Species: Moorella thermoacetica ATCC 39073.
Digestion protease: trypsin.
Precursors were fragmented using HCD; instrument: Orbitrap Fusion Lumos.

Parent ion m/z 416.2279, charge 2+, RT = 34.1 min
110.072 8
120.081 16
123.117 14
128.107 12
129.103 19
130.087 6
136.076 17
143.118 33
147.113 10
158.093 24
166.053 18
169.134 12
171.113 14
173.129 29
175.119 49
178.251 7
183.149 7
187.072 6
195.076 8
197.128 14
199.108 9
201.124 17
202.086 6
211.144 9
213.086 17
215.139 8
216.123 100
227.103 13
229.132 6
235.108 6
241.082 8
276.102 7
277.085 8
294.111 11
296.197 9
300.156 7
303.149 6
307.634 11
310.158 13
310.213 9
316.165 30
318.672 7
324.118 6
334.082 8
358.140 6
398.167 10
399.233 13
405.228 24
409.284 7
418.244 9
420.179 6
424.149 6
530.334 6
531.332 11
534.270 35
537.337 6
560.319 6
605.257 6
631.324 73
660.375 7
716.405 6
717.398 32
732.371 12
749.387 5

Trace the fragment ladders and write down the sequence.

The precursor ion (m/z 416.2279, charge 2+) has a neutral mass of 830.441 Da.

y series, reading in from the C-terminus, initial value water plus a proton (19.018):
y1 175.119: +156.101 = R
y3 405.228: +230.109 = maybe E + T, or M + V; order not shown
y4 534.270: +129.042 = E
y5 631.324: +97.054 = P
y6 732.371: +101.047 = T
Delta (MH+ - last y): 99.08 = V

These singly charged ions give only part of the sequence: VTPE<230.109>R.

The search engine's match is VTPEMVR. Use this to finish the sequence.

230.109: MV, 230.109 by calculation
The peptide's calculated mass is 830.432 Da.

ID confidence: 90%
Labelled peaks: 175.119 -> y1, 405.228 -> y3, 534.270 -> y4, 631.324 -> y5, 316.165 -> y5++, 732.371 -> y6, 201.124 -> b2, 158.093 -> y1-NH3, 173.129 -> a2